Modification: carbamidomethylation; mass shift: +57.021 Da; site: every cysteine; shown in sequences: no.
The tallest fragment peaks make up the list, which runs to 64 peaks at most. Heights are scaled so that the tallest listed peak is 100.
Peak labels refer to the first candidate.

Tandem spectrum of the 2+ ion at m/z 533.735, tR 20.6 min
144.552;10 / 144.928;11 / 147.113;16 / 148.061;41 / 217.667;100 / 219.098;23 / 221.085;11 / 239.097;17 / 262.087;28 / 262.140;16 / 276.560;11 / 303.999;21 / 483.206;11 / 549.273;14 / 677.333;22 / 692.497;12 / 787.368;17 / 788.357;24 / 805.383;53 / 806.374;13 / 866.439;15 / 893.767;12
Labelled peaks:
  147.113 y(1)+
  262.087 b(2)+
  262.140 y(2)+
  483.206 y(7)++
  549.273 y(4)+
  677.333 y(5)+
  787.368 y(6)-H2O+
  788.357 y(6)-NH3+
  805.383 y(6)+
Interpretation: TCQQTWDK
Reliability: 99%
Mods: only the fixed ones
Chemical formula: C44H67N13O16S
Theoretical neutral mass: 1065.4549 Da
Share of listed intensity explained: 40%
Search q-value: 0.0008
Measured neutral mass: 1065.455 Da
Order not shown by the fragments: T5-W6

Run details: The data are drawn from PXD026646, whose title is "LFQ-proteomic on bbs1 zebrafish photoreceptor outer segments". Species: Danio rerio. Experimental condition: material: photoreceptor outer segments (retina); genotype: bbs1 knockout; time: adult, 5 months; extract: sucrose gradient enriched outer segments. The digestion used trypsin. Fragmentation by HCD; spectra measured on Q Exactive HF.